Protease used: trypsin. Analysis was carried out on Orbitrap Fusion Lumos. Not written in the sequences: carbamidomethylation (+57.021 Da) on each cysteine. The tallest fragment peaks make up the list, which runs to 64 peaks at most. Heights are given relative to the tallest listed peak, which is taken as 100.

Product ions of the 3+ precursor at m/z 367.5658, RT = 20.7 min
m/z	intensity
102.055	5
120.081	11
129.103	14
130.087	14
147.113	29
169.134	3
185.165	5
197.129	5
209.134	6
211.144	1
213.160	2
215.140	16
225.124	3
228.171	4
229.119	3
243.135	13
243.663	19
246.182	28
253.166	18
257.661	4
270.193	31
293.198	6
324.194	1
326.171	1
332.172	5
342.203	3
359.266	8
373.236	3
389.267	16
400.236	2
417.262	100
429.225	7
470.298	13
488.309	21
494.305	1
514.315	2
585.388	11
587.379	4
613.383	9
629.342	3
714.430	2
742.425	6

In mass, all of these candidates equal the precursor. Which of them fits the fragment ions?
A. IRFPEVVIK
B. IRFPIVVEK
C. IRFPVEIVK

C; IRFPVEIVK. b and y ions that find a matching peak: 10 for A, 8 for B and 13 for C.

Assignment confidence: 99%
Peak identities: 102.055 [E immonium] | 120.081 [F immonium] | 129.103 [y(1)-H2O] | 130.087 [y(1)-NH3] | 147.113 [y(1)] | 169.134 [internal PV-CO] | 185.165 [internal IV-CO] | 197.129 [internal PV] | 209.134 [b(3)++] | 213.160 [internal IV] | 215.140 [internal EI-CO] | 225.124 [internal EI-H2O] | 228.171 [y(2)-H2O] | 229.119 [internal VE] | 243.135 [internal EI] | 246.182 [y(2)] | 253.166 [b(2)-NH3] | 257.661 [b(4)++] | 270.193 [b(2)] | 324.194 [internal VEI-H2O] | 326.171 [internal PVE] | 342.203 [internal VEI] | 359.266 [y(3)] | 389.267 [a(3)] | 400.236 [b(3)-NH3] | 417.262 [b(3)] | 470.298 [y(4)-H2O] | 488.309 [y(4)] | 494.305 [y(8)++] | 514.315 [b(4)] | 585.388 [a(5)] | 587.379 [y(5)] | 613.383 [b(5)] | 714.430 [a(6)] | 742.425 [b(6)]